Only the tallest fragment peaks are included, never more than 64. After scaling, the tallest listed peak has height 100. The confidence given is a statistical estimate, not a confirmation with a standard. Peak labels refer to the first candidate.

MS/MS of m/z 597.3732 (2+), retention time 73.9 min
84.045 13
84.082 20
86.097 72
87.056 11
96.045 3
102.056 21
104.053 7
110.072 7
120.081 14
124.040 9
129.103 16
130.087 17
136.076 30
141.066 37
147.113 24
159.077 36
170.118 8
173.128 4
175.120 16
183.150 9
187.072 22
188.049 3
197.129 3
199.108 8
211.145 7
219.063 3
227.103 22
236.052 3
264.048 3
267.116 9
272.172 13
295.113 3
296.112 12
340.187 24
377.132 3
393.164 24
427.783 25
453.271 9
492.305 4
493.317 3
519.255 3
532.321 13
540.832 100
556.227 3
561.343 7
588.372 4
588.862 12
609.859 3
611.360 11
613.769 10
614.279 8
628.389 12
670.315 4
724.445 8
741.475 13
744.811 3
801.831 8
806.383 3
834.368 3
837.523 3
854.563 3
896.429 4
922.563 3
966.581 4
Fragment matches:
| m/z | ion |
|---|---|
| 84.045 | imm(E-18) |
| 86.097 | imm(L/I) |
| 102.056 | imm(E) |
| 175.120 | y1 |
| 183.150 | a2 |
| 199.108 | PE-28 internal |
| 211.145 | b2 |
| 227.103 | PE internal |
| 272.172 | y2 |
| 340.187 | b3 |
| 427.783 | y7^2 |
| 453.271 | b4 |
| 492.305 | y8^2 |
| 532.321 | y9-17^2 |
| 540.832 | y9^2 |
| 588.372 | parent-18^2 |
| 588.862 | parent-17^2 |
| 611.360 | y5-17 |
| 628.389 | y5 |
| 724.445 | y6-17 |
| 741.475 | y6 |
| 854.563 | y7 |
| 966.581 | y8-17 |
Candidate: IPELLSLRPR, 0.99
Modified residues: none; Chemical formula: C54H96N16O14; Theoretical neutral mass: 1192.7292 Da; Share of listed intensity explained: 51%; Protein: RNA-binding protein 42 (RBM42, Q9BTD8); Order not shown by the fragments: S6-R8

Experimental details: The sample was taken from Homo sapiens. Method development for a DNA pull-down combined with on-bead digestion and dimethyl labeling or label-free LC-MS/MS quantification to identify transcription factors binding specific DNA motifs. Pull-down conditions (digestion, detergent, extract and DNA amounts) are optimised with an SP1 motif, then applied to GATA1, RUNX1 and SP1 motifs in K562 cells, primary foreskin fibroblasts and PBMCs, alongside deep nuclear proteomes of K562 and PBMCs. Digestion of the proteins employed trypsin. Method used for fragmentation: HCD.